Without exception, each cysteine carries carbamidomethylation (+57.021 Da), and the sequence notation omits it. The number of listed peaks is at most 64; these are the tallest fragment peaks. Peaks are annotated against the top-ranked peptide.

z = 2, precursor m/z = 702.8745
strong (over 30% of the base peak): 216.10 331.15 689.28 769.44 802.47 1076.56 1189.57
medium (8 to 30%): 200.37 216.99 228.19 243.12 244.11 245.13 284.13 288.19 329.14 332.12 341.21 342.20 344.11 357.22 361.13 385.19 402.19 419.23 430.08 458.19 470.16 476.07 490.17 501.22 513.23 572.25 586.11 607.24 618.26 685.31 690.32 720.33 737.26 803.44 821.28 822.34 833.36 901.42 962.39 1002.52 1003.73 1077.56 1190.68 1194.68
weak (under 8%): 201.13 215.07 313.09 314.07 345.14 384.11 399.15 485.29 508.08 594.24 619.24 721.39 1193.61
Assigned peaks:
mz,ion
361.13,y3+ +TIK
476.07,y4+ +D
607.24,y5+ +M
720.33,y6+ +L
833.36,y7+ +L
962.39,y8+ +E
1076.56,y9+ +N
1189.57,y10+ +I
216.10,b2+ +SQ
329.14,b3+ +I
572.25,b5+ +NE
685.31,b6+ +L
243.12,y2-NH3+
458.19,y4-H2O+
901.42,a8+
721.39,y6+ M+1
1077.56,y9+ M+1
1190.68,y10+ M+1
Peptide: SQINELLMDTIK
Posterior probability: 0.99
Chemical formula: C60H105N15O21S; Monoisotopic mass: 1403.7330 Da; Precursor mass error: +1.0 ppm; Share of listed intensity explained: 35%; Bonds covered: 8 of 11; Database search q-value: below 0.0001; From protein: Putative efflux system protein YvrP (yvrP, O35007); Protein positions: 229-240; Measured neutral mass: 1403.734 Da; Order not fixed by the main ion series: S1-Q2, T10-K12

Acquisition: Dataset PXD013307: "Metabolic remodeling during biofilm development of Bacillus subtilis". Species sampled: Bacillus subtilis subsp. subtilis NCIB 3610 = ATCC 6051 = DSM 10. Recorded for this sample: strain: NCIB 3610; material: pellicle biofilm cells; time: 32 h. The enzyme used for digestion was trypsin. Fragmentation technique: HCD. Expect fragment mass errors of up to 0.5 m/z.